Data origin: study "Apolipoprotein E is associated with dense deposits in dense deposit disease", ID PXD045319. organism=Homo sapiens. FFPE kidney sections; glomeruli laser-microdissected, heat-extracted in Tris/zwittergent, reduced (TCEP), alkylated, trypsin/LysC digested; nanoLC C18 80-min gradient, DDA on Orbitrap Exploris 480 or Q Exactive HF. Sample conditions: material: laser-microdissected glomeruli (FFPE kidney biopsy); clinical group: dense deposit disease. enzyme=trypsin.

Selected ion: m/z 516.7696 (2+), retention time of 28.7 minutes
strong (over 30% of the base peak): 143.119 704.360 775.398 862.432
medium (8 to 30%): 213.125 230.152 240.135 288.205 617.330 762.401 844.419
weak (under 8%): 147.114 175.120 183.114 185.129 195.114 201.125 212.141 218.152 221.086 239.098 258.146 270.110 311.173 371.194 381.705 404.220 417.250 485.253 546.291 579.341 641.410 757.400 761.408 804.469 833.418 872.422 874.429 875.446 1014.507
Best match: [Carbamidomethyl]-ISASAEELR (leaning)
Neutral mass: 1031.525 Da
Labelled peaks: a1 = 143.12, y8 = 862.43, y7 = 775.40, y6 = 704.36, y5 = 617.33, y8-H2O = 844.42, a2 = 230.15, b2-H2O = 240.14, y2 = 288.21, y1 = 175.12, b2 = 258.15, b3-H2O = 311.17, y4 = 546.29, y3 = 417.25